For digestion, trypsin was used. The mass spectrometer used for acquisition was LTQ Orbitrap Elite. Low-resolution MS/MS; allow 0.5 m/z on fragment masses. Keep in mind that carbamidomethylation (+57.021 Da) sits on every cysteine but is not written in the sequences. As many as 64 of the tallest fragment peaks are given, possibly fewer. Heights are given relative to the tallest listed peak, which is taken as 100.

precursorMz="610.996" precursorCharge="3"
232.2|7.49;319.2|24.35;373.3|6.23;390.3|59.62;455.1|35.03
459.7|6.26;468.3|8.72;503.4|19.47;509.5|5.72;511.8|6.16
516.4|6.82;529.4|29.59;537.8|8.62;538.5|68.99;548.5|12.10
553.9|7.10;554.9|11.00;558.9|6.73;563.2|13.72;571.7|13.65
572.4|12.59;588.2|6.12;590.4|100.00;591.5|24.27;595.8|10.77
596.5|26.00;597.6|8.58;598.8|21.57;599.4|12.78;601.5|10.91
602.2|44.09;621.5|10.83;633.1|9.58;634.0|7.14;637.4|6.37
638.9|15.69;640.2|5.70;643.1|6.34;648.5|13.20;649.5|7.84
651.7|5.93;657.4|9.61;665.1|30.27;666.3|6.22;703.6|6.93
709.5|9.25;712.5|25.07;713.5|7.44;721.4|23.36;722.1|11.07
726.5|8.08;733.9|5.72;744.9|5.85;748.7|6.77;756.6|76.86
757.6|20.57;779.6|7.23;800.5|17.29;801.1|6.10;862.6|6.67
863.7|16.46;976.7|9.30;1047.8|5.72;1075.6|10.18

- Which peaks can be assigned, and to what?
  232.2  y(2) +GR
319.2  y(3) +S
390.3  y(4) +A
503.4  y(5) +L
590.4  y(6) +S
1075.6  y(11)
538.5  y(11)(2+)
529.4  b(5)
657.4  b(6) +Q
756.6  b(7) +V
621.5  b(12)(2+)
665.1  b(13)(2+) +S
800.5  b(16)(2+) +LAS
643.1  y(13)-18(2+)
712.5  b(14)-18(2+)
591.5  y(6)+i
757.6  b(7)+i

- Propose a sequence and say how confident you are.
  KIMGVQVPSDSVSLASGR [0.99]

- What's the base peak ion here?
  Ion: y(6). m/z: 590.4. Corresponds to the last 6 residues (SLASGR), charge 1+.

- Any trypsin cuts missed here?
  1, namely after K1.